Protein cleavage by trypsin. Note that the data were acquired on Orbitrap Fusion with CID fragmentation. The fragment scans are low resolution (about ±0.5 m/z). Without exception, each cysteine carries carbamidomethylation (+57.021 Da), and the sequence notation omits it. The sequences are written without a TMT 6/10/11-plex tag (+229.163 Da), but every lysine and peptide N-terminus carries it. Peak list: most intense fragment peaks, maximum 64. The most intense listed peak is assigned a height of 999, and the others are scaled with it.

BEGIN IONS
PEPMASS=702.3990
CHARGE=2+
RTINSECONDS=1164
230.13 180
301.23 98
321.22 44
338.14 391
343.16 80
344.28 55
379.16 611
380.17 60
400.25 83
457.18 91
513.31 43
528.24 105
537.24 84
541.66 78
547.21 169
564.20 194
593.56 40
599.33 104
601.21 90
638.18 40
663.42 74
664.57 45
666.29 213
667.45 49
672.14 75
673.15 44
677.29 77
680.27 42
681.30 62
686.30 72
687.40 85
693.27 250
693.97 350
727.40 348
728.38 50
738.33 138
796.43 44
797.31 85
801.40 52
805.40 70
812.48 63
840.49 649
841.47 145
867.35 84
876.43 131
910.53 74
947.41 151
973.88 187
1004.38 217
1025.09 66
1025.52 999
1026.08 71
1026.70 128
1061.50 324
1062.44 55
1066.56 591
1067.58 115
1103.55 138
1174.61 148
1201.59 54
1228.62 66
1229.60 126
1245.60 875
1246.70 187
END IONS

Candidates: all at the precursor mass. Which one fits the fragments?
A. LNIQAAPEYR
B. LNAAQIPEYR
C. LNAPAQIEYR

Answer: B
Matched fragment ions of the b and y series: 9 for A, 15 for B and 9 for C.

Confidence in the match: high, 99%
Ion assignments:
840.49  b6
1066.56  b8
338.14  y2
727.40  b5
1061.50  y9
693.27  prec-H2O 2+
564.20  y4
547.21  y4-NH3
947.41  y8
841.47  b6 13C
876.43  y7
1229.60  b9
1067.58  b8 13C
528.24  b3
599.33  b4
457.18  b2
343.16  b1
677.29  y5
805.40  y6
812.48  a6
1062.44  y9 13C
1201.59  a9
728.38  b5 13C
321.22  y2-NH3